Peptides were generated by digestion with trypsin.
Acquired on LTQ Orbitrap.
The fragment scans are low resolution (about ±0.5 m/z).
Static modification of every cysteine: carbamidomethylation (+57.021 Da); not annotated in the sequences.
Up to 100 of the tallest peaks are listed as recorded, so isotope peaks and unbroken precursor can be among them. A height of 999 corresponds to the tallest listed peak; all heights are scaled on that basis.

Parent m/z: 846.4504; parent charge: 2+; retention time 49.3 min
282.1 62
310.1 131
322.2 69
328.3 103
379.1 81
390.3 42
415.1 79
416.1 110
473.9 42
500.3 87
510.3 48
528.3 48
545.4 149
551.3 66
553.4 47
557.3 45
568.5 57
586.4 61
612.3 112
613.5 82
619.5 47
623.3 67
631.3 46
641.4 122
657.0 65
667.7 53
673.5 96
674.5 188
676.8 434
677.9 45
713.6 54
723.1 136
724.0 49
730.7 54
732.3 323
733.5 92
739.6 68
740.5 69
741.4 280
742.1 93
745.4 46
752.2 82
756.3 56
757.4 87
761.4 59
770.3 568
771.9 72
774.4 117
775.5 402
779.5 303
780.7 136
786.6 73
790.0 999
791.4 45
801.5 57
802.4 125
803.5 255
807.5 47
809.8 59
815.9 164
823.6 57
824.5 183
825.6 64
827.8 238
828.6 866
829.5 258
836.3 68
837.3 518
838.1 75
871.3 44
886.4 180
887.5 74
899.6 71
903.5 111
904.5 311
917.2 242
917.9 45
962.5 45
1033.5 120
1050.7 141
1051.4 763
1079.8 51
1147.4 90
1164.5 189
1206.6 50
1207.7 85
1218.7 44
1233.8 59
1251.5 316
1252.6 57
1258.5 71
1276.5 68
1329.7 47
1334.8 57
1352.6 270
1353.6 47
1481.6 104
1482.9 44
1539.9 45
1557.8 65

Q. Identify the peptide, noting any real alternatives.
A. LPETSLFETEETR[+6.0201]K[+6.0201]
Probability: 99%

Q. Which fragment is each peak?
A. y13 2+ at 790.0; y8 at 1051.4; b7-H2O or b13 2+ at 770.3; prec-H2O 2+ at 837.3; y11 2+ at 676.8; y6 at 775.5; y12-H2O 2+ at 732.3; y10 at 1251.5; y7 at 904.5; y12 2+ at 741.4; y11 at 1352.6; b8 at 917.2; y9 at 1164.5; y5 at 674.5; y7-H2O at 886.4; y4 at 545.4; b6 at 641.4; y8-H2O at 1033.5; y3 at 416.1; y12 at 1481.6; b10 at 1147.4; y6-H2O at 757.4; a5 at 500.3; b11-H2O at 1258.5; b3-H2O at 322.2; b11 at 1276.5; b6-H2O at 623.3; y10 13C at 1252.6; b5-H2O at 510.3; y11 13C at 1353.6

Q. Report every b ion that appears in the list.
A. b6, b8, b10 and b11.

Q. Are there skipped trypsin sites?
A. Zero.